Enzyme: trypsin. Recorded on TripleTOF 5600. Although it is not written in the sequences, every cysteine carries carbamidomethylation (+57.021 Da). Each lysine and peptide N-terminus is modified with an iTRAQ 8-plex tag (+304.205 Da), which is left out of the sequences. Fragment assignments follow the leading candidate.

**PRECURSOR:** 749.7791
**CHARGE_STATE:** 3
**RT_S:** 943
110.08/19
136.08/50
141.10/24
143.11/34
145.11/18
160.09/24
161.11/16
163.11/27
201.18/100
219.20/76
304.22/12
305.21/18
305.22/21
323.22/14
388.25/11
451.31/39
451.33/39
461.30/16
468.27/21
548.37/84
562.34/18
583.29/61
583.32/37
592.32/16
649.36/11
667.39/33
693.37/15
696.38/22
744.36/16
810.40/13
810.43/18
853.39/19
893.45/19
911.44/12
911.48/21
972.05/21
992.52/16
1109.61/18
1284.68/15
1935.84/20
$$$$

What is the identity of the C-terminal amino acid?
Lysine, symbol K.

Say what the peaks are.
  451.33 y1 +K
  548.37 y2 +P
  468.27 b1 +Y
  696.38 b3 +DL
  810.43 b4 +N
  911.48 b5 +T
  1109.61 b7 +VV
  893.45 b5-18
  992.52 b6-18
  305.21 tag ion

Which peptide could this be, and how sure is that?
1. YDLNTVVSAKPK: very high

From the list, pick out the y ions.
y1 and y2.